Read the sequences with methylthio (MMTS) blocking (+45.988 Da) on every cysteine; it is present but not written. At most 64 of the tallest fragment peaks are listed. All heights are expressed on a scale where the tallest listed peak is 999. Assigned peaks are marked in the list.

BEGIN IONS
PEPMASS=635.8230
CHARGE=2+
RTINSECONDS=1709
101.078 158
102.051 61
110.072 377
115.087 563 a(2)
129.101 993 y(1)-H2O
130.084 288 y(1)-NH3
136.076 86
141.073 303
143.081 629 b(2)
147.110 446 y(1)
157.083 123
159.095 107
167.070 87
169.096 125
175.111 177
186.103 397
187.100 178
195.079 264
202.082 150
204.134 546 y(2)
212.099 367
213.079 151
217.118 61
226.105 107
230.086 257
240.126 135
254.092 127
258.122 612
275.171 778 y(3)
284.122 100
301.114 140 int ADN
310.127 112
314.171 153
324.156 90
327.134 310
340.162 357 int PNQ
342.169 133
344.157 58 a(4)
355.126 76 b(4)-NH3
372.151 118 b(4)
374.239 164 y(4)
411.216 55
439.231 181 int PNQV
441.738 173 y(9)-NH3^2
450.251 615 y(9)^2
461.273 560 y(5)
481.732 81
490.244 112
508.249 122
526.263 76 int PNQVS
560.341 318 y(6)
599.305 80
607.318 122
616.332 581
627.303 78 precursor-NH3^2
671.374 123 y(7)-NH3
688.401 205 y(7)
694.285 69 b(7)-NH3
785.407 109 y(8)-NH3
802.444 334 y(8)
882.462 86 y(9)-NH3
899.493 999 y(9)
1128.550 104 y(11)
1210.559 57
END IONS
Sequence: AADNPNQVSVAGK, 99%
Formula: C52H87N17O20
Error: +0.1 ppm
Cleavages seen: 10 of 12
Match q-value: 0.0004
Observed mass: 1269.631 Da
Stretches of unproven order: D3-N4

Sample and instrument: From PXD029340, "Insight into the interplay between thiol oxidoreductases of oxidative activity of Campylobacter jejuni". organism=Campylobacter jejuni subsp. jejuni 81116. Conditions of this sample: strain: 81116; genome: CP000814; material: cells; extract: periplasmic proteins (osmotic shock, TCA precipitation); medium: BHI with 5% fetal bovine serum; time: 16-18 h; setting: microaerobic, 37 °C. The digesting enzyme was trypsin. Measurements were performed with Q Exactive as the instrument.